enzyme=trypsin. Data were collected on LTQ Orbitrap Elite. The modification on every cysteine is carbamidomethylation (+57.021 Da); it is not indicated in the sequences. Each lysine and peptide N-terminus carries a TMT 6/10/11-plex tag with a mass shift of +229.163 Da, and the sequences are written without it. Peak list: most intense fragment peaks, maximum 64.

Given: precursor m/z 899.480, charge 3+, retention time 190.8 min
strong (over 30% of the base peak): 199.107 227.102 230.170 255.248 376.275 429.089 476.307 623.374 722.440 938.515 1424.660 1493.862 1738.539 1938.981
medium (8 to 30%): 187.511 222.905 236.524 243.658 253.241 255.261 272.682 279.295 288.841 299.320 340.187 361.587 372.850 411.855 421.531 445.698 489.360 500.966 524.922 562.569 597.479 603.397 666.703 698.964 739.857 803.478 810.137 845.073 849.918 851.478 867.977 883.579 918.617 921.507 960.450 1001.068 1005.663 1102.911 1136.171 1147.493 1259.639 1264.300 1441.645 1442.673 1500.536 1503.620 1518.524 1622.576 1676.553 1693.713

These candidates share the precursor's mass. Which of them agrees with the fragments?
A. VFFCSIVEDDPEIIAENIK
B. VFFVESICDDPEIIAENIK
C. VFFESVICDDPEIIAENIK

Candidate B, VFFVESICDDPEIIAENIK.

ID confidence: firm, 99%
Ions assigned: 230.170 [intact tag], 376.275 [y1], 476.307 [b2], 489.360 [y2], 603.397 [y3], 623.374 [b3], 722.440 [b4], 803.478 [y5], 851.478 [b5], 938.515 [b6]